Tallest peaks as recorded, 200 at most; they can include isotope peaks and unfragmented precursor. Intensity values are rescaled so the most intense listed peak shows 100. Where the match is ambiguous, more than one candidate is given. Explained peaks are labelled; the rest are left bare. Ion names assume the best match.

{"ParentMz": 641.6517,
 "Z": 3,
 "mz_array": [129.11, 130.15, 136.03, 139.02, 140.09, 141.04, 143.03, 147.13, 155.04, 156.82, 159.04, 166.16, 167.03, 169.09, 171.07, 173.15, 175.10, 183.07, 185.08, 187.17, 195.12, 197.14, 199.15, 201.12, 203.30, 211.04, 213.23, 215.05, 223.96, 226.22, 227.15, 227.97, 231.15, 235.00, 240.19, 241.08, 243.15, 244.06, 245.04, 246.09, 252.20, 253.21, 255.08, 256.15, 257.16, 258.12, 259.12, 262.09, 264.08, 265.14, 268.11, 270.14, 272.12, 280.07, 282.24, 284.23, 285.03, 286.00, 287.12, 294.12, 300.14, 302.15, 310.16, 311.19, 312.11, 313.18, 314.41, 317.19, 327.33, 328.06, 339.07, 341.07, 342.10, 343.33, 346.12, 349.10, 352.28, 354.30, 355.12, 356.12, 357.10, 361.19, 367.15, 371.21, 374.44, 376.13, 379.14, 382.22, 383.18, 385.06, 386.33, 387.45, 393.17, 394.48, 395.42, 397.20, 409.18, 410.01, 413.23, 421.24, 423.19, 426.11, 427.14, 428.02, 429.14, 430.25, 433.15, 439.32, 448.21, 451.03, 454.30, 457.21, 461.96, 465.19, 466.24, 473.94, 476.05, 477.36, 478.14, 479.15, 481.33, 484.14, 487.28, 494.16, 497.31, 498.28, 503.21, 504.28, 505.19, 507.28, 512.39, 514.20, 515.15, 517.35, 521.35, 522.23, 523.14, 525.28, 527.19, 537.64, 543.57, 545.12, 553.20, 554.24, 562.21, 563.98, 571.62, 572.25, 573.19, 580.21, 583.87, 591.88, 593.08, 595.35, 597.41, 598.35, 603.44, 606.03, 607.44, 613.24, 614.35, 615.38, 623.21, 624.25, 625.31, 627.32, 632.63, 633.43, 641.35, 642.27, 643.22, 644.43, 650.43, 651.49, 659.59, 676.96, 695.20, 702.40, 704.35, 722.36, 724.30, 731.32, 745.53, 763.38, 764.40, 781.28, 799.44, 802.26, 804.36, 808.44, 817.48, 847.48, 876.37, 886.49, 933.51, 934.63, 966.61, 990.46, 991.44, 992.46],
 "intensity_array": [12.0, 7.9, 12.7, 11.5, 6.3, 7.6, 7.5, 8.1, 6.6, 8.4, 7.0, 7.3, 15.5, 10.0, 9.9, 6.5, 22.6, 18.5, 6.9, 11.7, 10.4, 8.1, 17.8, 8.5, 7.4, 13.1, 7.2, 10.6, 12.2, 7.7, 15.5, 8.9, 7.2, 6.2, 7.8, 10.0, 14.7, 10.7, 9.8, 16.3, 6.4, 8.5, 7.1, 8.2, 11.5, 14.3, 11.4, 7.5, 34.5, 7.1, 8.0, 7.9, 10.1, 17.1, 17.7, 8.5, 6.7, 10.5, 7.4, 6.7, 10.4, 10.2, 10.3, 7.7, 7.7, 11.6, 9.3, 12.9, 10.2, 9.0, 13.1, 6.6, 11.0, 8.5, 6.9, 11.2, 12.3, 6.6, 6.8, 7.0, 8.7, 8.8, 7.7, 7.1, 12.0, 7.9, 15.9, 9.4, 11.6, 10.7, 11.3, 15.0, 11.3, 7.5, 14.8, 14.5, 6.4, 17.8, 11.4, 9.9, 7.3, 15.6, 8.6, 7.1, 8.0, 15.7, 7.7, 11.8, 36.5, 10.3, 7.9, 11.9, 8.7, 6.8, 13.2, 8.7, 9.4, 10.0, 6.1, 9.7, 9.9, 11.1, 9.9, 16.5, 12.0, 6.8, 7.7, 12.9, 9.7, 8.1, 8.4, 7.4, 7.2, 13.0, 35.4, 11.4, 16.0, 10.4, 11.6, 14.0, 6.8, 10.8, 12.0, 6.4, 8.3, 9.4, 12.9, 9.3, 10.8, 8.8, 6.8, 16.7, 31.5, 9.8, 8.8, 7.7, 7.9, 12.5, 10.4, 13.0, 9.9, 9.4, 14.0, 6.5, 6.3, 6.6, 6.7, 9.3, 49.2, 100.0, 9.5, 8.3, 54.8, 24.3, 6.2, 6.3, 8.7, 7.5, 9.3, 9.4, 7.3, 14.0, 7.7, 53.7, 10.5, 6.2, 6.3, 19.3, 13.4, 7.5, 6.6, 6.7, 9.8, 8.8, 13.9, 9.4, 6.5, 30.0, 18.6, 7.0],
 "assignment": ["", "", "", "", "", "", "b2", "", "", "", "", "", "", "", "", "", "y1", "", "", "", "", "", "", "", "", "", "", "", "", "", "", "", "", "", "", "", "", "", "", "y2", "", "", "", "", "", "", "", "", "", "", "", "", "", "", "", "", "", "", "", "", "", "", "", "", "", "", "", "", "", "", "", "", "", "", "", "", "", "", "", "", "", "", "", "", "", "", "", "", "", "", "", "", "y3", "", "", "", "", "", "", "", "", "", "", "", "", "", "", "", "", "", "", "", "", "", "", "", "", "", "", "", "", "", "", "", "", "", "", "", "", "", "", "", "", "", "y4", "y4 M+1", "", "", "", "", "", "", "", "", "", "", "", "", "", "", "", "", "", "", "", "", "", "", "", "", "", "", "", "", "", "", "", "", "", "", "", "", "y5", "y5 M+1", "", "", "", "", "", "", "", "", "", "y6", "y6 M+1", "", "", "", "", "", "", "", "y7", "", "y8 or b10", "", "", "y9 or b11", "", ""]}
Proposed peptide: AATPS[Phospho]PSGAIGGLLEQFAR
Certainty: 80%
Competing matches: AATPSPS[Phospho]GAIGGLLEQFAR [15%]
Same sequence; the site is what is uncertain.
Organism: Mus musculus
Precursor neutral mass: 1921.933 Da

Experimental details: Sample from Mus musculus. The data come from Orbitrap Fusion Lumos. Fragment m/z values are accurate only to about 0.5.